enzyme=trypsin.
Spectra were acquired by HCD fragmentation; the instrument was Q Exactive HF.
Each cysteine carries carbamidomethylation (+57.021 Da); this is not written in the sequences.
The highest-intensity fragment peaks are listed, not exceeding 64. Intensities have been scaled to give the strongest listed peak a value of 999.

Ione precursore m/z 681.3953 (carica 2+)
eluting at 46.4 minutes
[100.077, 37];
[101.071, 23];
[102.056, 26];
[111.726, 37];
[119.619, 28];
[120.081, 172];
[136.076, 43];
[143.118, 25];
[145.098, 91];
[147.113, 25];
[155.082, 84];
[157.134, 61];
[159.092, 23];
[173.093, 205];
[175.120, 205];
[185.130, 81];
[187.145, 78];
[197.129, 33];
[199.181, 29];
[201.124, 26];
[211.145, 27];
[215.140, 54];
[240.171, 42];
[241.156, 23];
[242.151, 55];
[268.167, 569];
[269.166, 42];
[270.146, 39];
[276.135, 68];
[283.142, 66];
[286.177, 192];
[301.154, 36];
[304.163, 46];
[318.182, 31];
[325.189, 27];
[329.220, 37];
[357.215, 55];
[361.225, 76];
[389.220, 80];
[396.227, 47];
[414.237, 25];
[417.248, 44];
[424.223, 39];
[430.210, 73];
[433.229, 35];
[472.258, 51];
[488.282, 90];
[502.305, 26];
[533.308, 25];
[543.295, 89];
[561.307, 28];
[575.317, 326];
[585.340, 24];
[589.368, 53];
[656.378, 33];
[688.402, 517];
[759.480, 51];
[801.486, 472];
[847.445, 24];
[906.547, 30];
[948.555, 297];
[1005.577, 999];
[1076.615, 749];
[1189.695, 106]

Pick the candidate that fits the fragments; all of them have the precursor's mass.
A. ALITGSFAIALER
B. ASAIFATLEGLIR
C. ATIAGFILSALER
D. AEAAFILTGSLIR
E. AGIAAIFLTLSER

C

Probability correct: 99%
Interpreted peaks: 1005.577 (y9), 1076.615 (y10), 268.167 (b3-H2O), 688.402 (y6), 801.486 (y7), 575.317 (y5), 948.555 (y8), 173.093 (b2), 175.120 (y1), 286.177 (b3), 120.081 (immonium F), 1189.695 (y11), 145.098 (a2), 488.282 (y4), 543.295 (b6-H2O), 155.082 (b2-H2O), 185.130 (int IA), 389.220 (int IAGF), 187.145 (int TI-CO), 276.135 (int AGF), 157.134 (int IA-CO), 357.215 (b4), 242.151 (int IAG), 215.140 (int TI), 396.227 (b5-H2O), 304.163 (y2), 417.248 (y3), 329.220 (a4), 197.129 (int TI-H2O), 656.378 (b7-H2O), 318.182 (int GFI), 561.307 (b6), 102.056 (immonium E), 201.124 (int LS), 533.308 (a6), 414.237 (b5)